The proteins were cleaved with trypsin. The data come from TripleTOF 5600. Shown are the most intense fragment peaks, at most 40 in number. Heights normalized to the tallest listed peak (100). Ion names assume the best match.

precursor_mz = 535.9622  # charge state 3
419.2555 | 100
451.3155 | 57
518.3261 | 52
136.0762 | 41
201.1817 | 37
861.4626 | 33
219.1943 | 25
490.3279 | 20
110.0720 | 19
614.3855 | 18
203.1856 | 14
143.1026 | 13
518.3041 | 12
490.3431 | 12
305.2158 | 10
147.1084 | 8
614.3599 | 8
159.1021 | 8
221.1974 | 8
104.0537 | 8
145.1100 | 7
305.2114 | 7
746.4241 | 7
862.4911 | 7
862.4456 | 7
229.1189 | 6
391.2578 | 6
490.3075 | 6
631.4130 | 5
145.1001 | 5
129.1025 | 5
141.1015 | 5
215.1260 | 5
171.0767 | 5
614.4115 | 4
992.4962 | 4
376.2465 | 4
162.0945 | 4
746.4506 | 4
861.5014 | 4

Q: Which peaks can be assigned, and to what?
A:
| m/z | ion |
|---|---|
| 419.2555 | b1 |
| 451.3155 | y1 |
| 518.3261 | b2 |
| 136.0762 | immonium Y |
| 861.4626 | b5 |
| 490.3279 | a2 |
| 614.3855 | y2 |
| 104.0537 | immonium M |
| 305.2114 | whole tag |
| 746.4241 | b4 |
| 229.1189 | int(ID) |
| 391.2578 | a1 |
| 631.4130 | b3 |
| 992.4962 | b6 |

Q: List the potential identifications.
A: (+304.21)-NVIDDMYK(+304.21) (near certain, 99%)

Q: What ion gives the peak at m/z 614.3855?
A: The ion at m/z 614.3855 is y2, corresponding to the last 2 residues (YK), charge 1+.